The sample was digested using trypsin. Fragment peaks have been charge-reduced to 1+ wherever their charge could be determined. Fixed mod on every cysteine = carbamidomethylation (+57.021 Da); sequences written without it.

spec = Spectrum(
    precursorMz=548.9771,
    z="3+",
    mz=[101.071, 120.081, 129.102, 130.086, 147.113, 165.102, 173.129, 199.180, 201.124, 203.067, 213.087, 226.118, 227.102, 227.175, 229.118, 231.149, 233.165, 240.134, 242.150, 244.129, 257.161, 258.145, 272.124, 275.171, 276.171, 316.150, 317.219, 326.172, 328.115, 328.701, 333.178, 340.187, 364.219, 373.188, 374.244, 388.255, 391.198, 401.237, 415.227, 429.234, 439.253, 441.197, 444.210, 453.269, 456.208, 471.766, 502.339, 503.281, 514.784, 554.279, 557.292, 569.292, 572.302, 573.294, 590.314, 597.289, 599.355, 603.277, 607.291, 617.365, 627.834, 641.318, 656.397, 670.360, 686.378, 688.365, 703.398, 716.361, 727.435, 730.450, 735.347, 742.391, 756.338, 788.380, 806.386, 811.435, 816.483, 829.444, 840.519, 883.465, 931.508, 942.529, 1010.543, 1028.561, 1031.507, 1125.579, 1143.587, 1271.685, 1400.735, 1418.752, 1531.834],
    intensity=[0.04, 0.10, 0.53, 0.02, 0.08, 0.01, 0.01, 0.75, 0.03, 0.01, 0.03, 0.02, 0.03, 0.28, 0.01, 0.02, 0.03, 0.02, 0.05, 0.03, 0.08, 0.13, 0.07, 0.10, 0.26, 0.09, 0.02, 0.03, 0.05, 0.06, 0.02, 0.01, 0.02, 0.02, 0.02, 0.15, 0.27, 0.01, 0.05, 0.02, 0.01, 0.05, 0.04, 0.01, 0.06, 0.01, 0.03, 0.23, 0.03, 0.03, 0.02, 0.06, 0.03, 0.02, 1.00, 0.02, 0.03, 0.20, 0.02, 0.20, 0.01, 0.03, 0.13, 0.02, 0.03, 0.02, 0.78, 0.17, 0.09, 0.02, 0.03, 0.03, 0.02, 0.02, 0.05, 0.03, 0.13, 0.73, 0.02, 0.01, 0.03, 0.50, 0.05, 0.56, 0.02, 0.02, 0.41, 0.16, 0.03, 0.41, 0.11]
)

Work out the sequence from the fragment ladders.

Precursor: m/z 548.9771; charge: 3+; neutral mass: 1643.909 Da.

y ladder (C-terminus first), start = water + proton (19.018):
y1 147.113: +128.095 = K
y2 275.171: +128.058 = Q
y3 388.255: +113.084 = L/I
y4 503.281: +115.026 = D
y5 590.314: +87.033 = S
y6 703.398: +113.084 = L/I
y7 816.483: +113.085 = L/I
y8 931.508: +115.025 = D
y9 1028.561: +97.053 = P
y10 1143.587: +115.026 = D
y11 1271.685: +128.098 = K
y12 1418.752: +147.067 = F
y13 1531.834: +113.082 = L/I
How far from the last y ion to MH+? 113.08 = L/I

b series from the N-terminal end, starting value H+ (1.007):
b2 227.175: +226.168 = a mass that would fit L/I + L/I
b3 374.244: +147.069 = F
b4 502.339: +128.095 = K
b5 617.365: +115.026 = D
b7 829.444: +212.079 = possibly D + P (order not shown)
b8 942.529: +113.085 = L/I

The matching peptide is LLFKDPDILSDLQK; 1643.913 Da is its calculated mass. The mass differences alone cannot distinguish L from I.

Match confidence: 99%
Assigned peaks:
101.071 → imm(Q)
120.081 → imm(F)
129.102 → y1-H2O
130.086 → y1-NH3
147.113 → y1
173.129 → internal LS-CO
199.180 → a2
201.124 → internal LS
203.067 → internal SD
213.087 → internal DP
227.175 → b2
229.118 → internal DI
242.150 → internal LQ
244.129 → internal KD
257.161 → y2-H2O
258.145 → y2-NH3
275.171 → y2
276.171 → internal FK
316.150 → internal LSD
326.172 → internal PDI
328.115 → internal DPD
374.244 → b3
388.255 → y3
391.198 → internal FKD
415.227 → b7²⁺
429.234 → internal DILS
439.253 → internal PDIL
441.197 → internal DPDI
444.210 → internal SDLQ
456.208 → internal KDPD
471.766 → b8²⁺
502.339 → b4
503.281 → y4
514.784 → y9²⁺
572.302 → y10²⁺
590.314 → y5
599.355 → b5-H2O
617.365 → b5
627.834 → y11-NH3²⁺
686.378 → y6-NH3
703.398 → y6
811.435 → b7-H2O
816.483 → y7
829.444 → b7
931.508 → y8
942.529 → b8
1010.543 → y9-H2O
1028.561 → y9
1125.579 → y10-H2O
1143.587 → y10
1271.685 → y11
1400.735 → y12-H2O
1418.752 → y12
1531.834 → y13